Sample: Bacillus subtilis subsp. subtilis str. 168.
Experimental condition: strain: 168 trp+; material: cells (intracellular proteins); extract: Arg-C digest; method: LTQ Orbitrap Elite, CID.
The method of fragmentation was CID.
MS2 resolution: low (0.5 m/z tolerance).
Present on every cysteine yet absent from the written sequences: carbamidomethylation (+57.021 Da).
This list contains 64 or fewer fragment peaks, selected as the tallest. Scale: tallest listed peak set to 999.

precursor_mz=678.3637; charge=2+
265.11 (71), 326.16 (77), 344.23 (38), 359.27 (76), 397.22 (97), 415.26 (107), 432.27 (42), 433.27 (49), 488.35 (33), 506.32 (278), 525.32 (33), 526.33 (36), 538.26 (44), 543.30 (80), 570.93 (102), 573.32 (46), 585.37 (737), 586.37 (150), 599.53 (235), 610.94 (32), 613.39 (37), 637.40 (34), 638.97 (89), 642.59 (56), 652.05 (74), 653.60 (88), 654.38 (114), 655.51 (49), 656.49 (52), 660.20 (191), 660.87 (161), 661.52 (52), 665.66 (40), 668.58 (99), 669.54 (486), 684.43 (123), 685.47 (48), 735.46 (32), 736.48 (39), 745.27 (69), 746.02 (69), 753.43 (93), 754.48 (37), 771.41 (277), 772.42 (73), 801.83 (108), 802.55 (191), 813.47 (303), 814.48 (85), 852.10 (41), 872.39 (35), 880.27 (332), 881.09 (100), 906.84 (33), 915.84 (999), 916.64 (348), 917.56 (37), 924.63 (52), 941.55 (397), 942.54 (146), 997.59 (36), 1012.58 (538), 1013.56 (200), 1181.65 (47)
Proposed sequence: GTGKAQEVPEAIR
Chance of being right: 99%
Also possible: -
Modifications: none
Theoretical neutral mass: 1354.7205 Da
Precursor error: -5.6 ppm
Intensity explained: 54%
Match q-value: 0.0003
Source protein: Small ribosomal subunit protein uS5 (rpsE, P21467)
Cleavage: one end was not made by the enzyme
Residues the ladder does not order: G1-T2, A11-I12
Fragment annotation:
585.37: y5
1012.58: y9
669.54: prec-H2O++
941.55: y8
813.47: y7
771.41: b8
599.53: y11++
1013.56: y9 M+1
586.37: y5 M+1
942.54: y8 M+1
684.43: y6
654.38: b7-H2O
415.26: b5
570.93: y10++
397.22: b5-H2O
753.43: b8-H2O
814.48: y7 M+1
543.30: b6
326.16: b4-H2O
359.27: y3
772.42: b8 M+1
655.51: b7-H2O M+1
685.47: y6 M+1
1181.65: b12
344.23: b4
997.59: b10
526.33: b6-NH3
488.35: y4
525.32: b6-H2O